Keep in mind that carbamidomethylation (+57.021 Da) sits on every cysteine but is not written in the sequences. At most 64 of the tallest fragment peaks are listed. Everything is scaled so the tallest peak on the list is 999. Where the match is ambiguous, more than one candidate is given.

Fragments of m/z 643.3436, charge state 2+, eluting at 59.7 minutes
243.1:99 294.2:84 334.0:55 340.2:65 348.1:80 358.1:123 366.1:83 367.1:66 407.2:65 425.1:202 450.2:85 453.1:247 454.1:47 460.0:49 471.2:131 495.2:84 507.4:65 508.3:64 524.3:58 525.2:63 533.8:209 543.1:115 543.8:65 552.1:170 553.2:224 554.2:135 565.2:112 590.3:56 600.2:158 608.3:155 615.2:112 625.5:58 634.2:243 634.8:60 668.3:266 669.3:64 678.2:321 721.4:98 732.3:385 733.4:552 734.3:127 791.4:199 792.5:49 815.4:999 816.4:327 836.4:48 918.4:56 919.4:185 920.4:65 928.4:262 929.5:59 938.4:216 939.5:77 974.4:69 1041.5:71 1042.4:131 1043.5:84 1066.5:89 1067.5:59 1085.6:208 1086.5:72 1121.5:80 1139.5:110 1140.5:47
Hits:
  EDLIFNFLFK 0.99
Calculated monoisotopic mass: 1284.6754 Da | Bond coverage: 8 of 9 | Precursor neutral mass: 1284.673 Da | Order taken from the database: E1-D2
Fragment assignments: [(815.4, "y6"), (732.3, "b6"), (816.4, "y6 M+1"), (668.3, "y5"), (928.4, "y7"), (453.1, "b4-H2O"), (634.2, "prec-H2O(2+)"), (600.2, "b5-H2O"), (471.2, "b4"), (358.1, "b3"), (1139.5, "b9"), (294.2, "y2"), (1121.5, "b9-H2O"), (1041.5, "y8"), (974.4, "b8-H2O"), (340.2, "b3-H2O"), (407.2, "y3"), (669.3, "y5 M+1"), (929.5, "y7 M+1"), (590.3, "a5"), (454.1, "b4-H2O M+1"), (1140.5, "b9 M+1")]

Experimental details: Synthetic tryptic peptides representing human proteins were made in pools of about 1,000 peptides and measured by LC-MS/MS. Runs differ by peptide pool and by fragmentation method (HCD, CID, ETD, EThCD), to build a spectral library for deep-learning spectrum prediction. Conditions of this sample: run type: standard; material: synthetic tryptic peptide pool. The spectra come from Orbitrap Fusion ETD, and fragmentation was by CID. Fragment tolerance: 0.5 m/z. Source: synthetic peptides.